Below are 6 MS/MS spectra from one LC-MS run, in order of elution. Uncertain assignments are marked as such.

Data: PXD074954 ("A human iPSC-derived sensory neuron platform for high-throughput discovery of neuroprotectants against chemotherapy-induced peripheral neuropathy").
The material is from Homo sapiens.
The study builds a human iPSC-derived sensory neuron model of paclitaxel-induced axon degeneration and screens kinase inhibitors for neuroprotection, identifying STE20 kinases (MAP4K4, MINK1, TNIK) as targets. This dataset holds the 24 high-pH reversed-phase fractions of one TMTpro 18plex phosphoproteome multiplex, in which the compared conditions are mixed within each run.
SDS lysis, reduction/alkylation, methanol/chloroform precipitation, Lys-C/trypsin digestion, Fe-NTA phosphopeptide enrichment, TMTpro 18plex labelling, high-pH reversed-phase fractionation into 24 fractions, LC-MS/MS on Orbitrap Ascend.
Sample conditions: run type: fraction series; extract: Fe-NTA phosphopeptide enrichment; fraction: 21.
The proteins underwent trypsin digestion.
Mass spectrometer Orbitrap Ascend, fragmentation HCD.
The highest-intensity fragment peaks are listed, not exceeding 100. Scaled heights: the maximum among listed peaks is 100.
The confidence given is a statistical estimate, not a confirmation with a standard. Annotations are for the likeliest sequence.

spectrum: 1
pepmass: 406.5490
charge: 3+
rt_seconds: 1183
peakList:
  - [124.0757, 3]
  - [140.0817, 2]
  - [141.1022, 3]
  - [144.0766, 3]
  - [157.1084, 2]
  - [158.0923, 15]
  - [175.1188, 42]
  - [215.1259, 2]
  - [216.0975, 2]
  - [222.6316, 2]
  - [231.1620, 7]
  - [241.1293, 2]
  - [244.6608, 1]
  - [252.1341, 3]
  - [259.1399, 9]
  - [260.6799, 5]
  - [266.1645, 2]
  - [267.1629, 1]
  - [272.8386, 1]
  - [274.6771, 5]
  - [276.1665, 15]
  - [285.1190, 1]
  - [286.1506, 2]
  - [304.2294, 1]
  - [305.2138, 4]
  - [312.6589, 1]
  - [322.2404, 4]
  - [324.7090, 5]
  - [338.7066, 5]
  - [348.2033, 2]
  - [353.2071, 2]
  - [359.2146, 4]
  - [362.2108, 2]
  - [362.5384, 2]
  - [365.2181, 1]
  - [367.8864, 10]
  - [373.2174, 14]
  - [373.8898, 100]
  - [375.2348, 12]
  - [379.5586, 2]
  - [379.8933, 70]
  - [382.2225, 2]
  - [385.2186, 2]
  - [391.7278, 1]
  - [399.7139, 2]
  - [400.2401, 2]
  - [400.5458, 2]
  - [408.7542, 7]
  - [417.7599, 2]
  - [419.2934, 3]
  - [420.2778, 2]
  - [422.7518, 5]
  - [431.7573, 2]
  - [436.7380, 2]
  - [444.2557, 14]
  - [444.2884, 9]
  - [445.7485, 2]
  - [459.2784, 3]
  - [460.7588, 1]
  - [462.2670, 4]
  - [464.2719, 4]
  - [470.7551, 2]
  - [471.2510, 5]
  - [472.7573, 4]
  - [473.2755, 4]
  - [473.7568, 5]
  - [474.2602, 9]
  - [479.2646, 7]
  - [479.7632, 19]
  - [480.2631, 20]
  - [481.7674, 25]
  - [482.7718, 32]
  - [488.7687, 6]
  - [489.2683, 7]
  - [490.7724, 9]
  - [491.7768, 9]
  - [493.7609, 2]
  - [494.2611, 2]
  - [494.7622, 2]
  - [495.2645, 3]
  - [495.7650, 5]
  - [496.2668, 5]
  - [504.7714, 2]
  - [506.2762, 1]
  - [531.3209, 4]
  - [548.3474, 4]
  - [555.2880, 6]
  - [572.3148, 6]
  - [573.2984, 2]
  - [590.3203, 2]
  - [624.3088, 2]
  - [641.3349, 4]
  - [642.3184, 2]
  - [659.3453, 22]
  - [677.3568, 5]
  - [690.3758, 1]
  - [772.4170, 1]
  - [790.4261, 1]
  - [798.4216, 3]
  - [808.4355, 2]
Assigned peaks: 175.1188: y1 | 276.1665: y2 | 375.2348: y3 | 231.1620: b1²⁺ | 548.3474: b2 | 274.6771: b2²⁺ | 338.7066: b3²⁺ | 157.1084: y1-H2O | 158.0923: y1-NH3 | 259.1399: y2-NH3 | 444.2557: y4-H3PO4 | 222.6316: y4-H3PO4²⁺ | 572.3148: y5-H3PO4 | 659.3453: y6-H3PO4 | 531.3209: b2-NH3 | 266.1645: b2-NH3²⁺ | 373.2174: b4-H3PO4²⁺ | 422.7518: b5-H3PO4²⁺ | 473.2755: b6-H3PO4²⁺ | 373.8898: prec-H3PO4³⁺ | 400.5458: prec-H2O³⁺ | 216.0975: SQ internal | 305.2138: whole tag
Rank 1: [TMTpro]-RSQS[Phospho]VTR (firm, 99%)
Molecular formula: C40[13C]7H86N15[15N]2O18P
Taxon: Homo sapiens

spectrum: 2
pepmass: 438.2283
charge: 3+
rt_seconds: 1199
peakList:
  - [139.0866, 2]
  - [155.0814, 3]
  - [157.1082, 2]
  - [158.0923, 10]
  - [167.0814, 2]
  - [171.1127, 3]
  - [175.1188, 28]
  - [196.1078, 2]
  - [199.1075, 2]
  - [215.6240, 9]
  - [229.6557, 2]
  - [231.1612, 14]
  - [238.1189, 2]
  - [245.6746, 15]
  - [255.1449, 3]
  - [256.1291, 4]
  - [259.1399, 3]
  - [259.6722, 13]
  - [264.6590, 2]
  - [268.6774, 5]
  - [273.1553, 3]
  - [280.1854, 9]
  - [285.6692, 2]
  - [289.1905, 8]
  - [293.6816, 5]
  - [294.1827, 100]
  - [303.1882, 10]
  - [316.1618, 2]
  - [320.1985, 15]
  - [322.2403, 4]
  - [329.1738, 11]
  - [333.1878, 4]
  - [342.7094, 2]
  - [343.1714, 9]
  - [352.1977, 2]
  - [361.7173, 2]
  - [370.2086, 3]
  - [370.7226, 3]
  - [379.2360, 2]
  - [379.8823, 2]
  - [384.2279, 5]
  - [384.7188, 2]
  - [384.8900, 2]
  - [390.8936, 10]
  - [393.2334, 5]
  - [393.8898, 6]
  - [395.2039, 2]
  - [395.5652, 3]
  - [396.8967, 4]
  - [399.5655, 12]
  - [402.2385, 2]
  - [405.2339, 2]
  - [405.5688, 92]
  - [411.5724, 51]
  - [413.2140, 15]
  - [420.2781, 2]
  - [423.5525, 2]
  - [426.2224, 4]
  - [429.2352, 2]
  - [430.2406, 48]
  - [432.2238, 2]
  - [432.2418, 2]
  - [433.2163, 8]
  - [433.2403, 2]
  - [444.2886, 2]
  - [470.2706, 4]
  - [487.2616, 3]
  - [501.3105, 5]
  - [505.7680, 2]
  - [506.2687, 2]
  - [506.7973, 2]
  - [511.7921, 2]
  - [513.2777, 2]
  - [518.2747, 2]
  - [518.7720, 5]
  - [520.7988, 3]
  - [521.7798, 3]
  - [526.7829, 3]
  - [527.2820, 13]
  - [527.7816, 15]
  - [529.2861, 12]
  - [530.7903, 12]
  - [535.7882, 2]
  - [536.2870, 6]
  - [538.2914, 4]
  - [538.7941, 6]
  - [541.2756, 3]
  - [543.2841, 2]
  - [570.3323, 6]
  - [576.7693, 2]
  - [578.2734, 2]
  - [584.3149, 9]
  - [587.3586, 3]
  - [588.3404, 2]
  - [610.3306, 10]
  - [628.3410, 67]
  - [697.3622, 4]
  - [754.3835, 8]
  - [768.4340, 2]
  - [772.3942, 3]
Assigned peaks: 175.1188: y1 | 333.1878: y3 | 430.2406: y4 | 215.6240: y4²⁺ | 628.3410: y6 | 231.1612: b1²⁺ | 259.6722: b2²⁺ | 343.1714: b3²⁺ | 157.1082: y1-H2O | 158.0923: y1-NH3 | 259.1399: y2-NH3 | 316.1618: y3-NH3 | 413.2140: y4-NH3 | 513.2777: y5-H2O | 610.3306: y6-H2O | 697.3622: y7-H3PO4 | 754.3835: y8-H3PO4 | 501.3105: b2-NH3 | 587.3586: b3-H3PO4 | 294.1827: b3-H3PO4²⁺ | 342.7094: b4-H3PO4²⁺ | 393.2334: b5-H3PO4²⁺ | 433.2163: b5-H2O²⁺ | 470.2706: b7-H3PO4²⁺ | 520.7988: b8-H3PO4²⁺ | 405.5688: prec-H3PO4³⁺ | 432.2238: prec-H2O³⁺ | 155.0814: PG internal | 171.1127: PT-CO internal | 199.1075: PT internal | 238.1189: TPG-H2O internal | 256.1291: TPG internal
Rank 1: [TMTpro]-RGS[Phospho]PTPGTR (firm, 99%)
Molecular formula: C45[13C]7H91N16[15N]2O19P
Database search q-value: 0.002
Taxon: Homo sapiens

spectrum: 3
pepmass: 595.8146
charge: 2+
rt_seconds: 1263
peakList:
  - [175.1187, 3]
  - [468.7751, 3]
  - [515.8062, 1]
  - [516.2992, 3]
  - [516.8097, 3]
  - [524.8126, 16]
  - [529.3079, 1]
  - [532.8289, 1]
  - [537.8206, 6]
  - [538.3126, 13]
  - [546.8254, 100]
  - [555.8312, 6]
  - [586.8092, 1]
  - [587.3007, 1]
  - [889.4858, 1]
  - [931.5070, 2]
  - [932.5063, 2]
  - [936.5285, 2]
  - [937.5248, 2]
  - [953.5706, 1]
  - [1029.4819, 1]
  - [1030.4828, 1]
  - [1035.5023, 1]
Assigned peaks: 175.1187: y1 | 546.8254: prec-H3PO4²⁺ | 586.8092: prec-H2O²⁺ | 587.3007: prec-NH3²⁺
Rank 1: [TMTpro]-S[Phospho]RTSVTR (speculative, 35%); else [TMTpro]-SRTS[Phospho]VTR (speculative, 10%); else [TMTpro]-SRT[Phospho]SVTR (speculative, 5%); else [TMTpro]-SRTSVT[Phospho]R (speculative, 5%)

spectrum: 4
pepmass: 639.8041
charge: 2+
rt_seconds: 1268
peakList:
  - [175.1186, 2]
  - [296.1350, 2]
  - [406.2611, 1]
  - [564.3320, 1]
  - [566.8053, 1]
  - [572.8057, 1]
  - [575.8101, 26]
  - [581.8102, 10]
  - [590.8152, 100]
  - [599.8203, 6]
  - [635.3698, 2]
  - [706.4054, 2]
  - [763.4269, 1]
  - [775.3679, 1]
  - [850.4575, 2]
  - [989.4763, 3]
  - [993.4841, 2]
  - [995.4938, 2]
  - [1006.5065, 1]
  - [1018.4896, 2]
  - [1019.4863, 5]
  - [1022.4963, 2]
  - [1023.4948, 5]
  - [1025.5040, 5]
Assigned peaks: 175.1186: y1 | 406.2611: b1 | 564.3320: b3 | 635.3698: b4 | 706.4054: b5 | 763.4269: b6 | 850.4575: b7 | 775.3679: y9-H3PO4 | 1006.5065: b9-H3PO4 | 590.8152: prec-H3PO4²⁺
Rank 1: [TMTpro]-TSAAAGSSS[Phospho]R (tentative, 55%); else [TMTpro]-TSAAAGSS[Phospho]SR (tentative, 40%)
Taxon: Homo sapiens

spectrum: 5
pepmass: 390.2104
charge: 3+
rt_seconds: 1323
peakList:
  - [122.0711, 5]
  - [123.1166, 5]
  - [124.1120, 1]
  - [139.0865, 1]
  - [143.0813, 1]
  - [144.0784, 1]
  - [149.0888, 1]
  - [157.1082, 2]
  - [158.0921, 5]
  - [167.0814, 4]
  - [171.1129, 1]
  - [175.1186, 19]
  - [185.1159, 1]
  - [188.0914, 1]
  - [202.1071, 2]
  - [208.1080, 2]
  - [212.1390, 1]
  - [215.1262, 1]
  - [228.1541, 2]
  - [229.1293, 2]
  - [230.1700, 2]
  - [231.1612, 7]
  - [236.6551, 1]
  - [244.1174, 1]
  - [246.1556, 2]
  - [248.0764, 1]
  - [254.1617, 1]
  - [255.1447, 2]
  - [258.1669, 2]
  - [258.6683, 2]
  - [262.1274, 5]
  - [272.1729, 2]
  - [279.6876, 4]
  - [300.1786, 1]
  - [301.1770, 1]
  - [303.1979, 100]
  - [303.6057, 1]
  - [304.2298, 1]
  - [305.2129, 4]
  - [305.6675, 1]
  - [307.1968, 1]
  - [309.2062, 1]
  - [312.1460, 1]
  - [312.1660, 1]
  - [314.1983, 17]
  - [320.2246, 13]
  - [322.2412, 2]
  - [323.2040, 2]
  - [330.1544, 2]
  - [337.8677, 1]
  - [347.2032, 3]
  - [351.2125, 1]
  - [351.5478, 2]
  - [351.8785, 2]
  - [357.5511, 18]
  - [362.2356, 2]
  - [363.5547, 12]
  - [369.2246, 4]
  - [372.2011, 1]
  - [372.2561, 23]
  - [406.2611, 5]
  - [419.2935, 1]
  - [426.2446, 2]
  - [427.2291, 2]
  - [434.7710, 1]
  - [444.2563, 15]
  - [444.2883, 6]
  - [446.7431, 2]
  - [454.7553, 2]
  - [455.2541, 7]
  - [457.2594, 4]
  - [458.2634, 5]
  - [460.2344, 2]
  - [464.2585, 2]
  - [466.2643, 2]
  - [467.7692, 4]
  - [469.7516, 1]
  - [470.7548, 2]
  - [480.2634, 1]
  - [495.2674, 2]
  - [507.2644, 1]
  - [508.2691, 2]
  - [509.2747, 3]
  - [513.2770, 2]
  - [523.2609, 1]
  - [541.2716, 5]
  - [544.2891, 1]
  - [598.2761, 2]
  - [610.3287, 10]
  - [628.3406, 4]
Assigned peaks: 175.1186: y1 | 246.1556: y2 | 347.2032: y3 | 444.2563: y4 | 231.1612: b1²⁺ | 279.6876: b2²⁺ | 157.1082: y1-H2O | 158.0921: y1-NH3 | 229.1293: y2-NH3 | 426.2446: y4-H2O | 427.2291: y4-NH3 | 513.2770: y5-H3PO4 | 610.3287: y6-H3PO4 | 305.6675: y6-H3PO4²⁺ | 314.1983: b3-H3PO4²⁺ | 357.5511: prec-H3PO4³⁺ | 305.2129: whole tag
Rank 1: [TMTpro]-RPS[Phospho]PTAR (firm, 99%)
Molecular formula: C40[13C]7H83N14[15N]2O16P
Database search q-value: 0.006
Taxon: Homo sapiens

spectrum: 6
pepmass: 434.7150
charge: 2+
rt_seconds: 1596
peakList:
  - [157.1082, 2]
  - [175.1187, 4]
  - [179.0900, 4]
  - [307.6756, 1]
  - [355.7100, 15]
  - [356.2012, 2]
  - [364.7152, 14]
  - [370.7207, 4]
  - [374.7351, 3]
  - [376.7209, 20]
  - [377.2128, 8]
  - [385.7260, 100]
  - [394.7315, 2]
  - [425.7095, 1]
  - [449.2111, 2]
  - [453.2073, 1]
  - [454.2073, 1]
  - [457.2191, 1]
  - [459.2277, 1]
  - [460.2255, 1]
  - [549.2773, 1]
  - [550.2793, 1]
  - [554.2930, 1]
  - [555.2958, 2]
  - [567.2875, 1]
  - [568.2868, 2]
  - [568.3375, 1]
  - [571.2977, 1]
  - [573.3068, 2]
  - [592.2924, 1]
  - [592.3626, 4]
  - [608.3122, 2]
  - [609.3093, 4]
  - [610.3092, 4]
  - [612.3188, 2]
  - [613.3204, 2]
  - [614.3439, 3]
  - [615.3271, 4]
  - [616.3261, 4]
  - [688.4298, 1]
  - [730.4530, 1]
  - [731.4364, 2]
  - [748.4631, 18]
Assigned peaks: no ion series assigned
Rank 1: none found